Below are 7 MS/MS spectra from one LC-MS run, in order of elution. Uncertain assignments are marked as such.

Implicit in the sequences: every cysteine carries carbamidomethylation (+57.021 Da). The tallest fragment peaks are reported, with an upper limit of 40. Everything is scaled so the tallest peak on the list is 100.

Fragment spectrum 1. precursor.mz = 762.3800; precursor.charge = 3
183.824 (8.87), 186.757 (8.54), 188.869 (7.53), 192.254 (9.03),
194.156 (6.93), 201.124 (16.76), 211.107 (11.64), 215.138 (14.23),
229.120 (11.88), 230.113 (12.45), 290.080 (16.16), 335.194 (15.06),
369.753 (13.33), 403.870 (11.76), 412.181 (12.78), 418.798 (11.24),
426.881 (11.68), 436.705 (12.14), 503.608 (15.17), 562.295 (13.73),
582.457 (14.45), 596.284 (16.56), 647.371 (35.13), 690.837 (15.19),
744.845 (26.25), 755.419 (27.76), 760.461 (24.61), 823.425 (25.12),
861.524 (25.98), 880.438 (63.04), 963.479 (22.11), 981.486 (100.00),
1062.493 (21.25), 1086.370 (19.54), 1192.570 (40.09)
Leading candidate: TQLRQQFCELTGTSNTTATK [probable]
Identified fragments:
230.113: b2
596.284: b9++
755.419: b6
823.425: y8
880.438: y9
963.479: y10-H2O
981.486: y10

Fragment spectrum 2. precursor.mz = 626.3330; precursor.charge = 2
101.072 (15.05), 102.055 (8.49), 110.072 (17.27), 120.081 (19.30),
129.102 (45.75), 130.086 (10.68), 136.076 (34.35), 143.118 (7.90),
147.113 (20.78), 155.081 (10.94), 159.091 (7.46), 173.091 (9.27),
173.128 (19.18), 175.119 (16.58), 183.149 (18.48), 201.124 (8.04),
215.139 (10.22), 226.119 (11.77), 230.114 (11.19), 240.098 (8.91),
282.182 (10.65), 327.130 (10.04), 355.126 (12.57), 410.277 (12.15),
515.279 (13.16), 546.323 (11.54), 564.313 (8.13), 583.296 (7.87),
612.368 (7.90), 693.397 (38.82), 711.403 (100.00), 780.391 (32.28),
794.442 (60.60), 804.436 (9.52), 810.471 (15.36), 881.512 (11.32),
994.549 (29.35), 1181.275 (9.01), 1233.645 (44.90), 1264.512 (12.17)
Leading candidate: QESITFTNALK [secure]
Identified fragments:
101.072: a1
102.055: E immonium
120.081: F immonium
129.102: y1-H2O
130.086: y1-NH3
147.113: y1
230.114: a2
240.098: b2-H2O
327.130: b3-H2O
546.323: y5
693.397: y6
794.442: y7
994.549: y9

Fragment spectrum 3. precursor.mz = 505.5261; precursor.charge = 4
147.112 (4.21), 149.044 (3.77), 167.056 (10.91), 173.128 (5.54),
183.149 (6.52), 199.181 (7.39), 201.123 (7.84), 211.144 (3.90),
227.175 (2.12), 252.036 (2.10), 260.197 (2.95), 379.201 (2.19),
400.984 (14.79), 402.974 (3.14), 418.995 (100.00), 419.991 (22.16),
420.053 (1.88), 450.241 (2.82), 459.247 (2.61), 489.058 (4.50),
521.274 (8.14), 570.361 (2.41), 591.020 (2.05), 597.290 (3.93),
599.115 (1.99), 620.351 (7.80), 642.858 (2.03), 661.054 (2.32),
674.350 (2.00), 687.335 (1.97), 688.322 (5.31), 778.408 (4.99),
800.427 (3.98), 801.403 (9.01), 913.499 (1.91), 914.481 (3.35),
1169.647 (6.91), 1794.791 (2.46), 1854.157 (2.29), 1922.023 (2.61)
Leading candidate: KVTDKVEAGLETQVAATMK [probable]
Identified fragments:
147.112: y1
211.144: b2-NH3
379.201: y3
450.241: y4
521.274: y5
620.351: y6

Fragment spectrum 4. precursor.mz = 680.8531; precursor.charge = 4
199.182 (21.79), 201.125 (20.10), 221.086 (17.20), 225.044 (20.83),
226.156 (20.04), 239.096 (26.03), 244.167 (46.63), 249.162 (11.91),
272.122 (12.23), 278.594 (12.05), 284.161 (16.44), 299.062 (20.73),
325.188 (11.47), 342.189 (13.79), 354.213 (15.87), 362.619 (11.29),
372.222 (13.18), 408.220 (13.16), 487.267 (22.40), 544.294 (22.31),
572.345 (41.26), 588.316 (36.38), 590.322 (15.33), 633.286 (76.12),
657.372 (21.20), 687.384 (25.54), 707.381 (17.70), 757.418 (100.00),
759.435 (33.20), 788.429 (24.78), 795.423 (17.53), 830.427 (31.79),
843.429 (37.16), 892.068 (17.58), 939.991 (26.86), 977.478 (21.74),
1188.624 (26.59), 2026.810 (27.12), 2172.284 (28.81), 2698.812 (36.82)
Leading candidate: SSESKNPLFESTPKNFGIGQSIQPK [probable]
Identified fragments:
226.156: y2-H2O
244.167: y2
325.188: NPL internal
342.189: y6-NH3++
354.213: y3-H2O
372.222: y3
487.267: PKNF internal
572.345: y5
633.286: b6
657.372: PKNFGI internal
757.418: y7
843.429: b8
1188.624: y11

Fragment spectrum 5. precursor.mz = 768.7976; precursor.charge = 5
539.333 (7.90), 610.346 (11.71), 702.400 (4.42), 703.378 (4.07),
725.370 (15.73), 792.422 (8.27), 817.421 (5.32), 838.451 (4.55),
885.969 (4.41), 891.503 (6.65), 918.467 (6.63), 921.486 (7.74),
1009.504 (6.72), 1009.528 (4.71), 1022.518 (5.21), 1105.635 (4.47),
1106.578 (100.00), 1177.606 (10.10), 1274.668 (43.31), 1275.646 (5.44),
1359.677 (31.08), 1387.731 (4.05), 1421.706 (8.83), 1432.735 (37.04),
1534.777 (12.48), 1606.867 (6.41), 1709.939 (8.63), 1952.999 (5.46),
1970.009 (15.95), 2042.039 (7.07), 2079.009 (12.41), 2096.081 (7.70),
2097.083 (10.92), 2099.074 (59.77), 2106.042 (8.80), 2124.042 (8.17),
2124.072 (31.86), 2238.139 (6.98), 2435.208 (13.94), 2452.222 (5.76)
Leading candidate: TLAHDKPIASEEEIKANEFIESLPAPGNIDGHQIR [probable]
Identified fragments:
610.346: y5
725.370: y6
838.451: y7
1009.528: y9
1106.578: y10
1177.606: y11
1274.668: y12
1275.646: b12-NH3
1387.731: y13
1421.706: b13
1534.777: b14
2096.081: a19
2097.083: a19 isotope
2106.042: b19-H2O
2124.072: b19
2435.208: b22-H2O

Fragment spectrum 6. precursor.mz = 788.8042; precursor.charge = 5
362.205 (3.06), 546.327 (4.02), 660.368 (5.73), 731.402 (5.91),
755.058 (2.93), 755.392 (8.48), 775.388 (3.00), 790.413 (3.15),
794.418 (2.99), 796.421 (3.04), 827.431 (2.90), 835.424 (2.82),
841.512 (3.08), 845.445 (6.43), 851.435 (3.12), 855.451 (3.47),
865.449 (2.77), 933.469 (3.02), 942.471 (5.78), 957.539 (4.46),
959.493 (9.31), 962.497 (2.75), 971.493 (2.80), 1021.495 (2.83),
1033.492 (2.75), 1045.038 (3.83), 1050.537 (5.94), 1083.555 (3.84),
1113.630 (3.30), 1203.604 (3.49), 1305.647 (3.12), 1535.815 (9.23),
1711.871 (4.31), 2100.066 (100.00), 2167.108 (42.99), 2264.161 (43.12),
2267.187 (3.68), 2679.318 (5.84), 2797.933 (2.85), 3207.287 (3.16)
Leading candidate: TTKDDTISASVDAKYLDKATGLTLTQGWNNANALNTK [uncertain]
Identified fragments:
362.205: y3
546.327: y5
660.368: y6
731.402: y7
775.388: b7
827.431: y8-H2O
845.445: y8
933.469: b9
942.471: y9-NH3
959.493: y9

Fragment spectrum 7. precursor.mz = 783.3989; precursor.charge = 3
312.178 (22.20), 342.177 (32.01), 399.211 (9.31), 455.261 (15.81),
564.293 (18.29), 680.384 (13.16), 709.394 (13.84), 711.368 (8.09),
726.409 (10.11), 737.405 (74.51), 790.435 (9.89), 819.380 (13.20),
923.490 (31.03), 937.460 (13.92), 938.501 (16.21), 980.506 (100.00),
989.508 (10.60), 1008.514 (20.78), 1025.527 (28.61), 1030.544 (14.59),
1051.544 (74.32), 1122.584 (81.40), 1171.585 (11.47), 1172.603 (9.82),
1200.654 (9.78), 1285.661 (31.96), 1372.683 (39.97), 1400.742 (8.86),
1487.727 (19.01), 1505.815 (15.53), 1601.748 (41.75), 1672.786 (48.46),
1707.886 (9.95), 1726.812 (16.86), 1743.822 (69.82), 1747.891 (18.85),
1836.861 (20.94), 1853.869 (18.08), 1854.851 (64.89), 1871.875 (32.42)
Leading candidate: SSNVNVEFATKYALDNTSFIK [probable]
Identified fragments:
709.394: y6
1030.544: y18++
1122.584: y20-NH3++
1171.585: y10
1400.742: y12
1747.891: y15
1836.861: b17-H2O
1854.851: b17

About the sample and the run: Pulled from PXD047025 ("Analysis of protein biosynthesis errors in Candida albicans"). The biological source of the sample is Candida albicans. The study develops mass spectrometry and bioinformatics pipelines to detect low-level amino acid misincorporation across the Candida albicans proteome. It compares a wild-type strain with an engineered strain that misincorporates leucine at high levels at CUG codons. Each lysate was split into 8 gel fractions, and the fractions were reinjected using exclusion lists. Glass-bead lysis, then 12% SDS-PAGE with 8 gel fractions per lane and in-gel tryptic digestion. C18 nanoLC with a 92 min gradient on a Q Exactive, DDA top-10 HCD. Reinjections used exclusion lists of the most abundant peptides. Conditions of this sample: strain: T0; genotype: wild type; material: cells; medium: YPD; time: exponential phase (OD 1.0-1.5). The digestion used trypsin. Spectra were acquired on Q Exactive.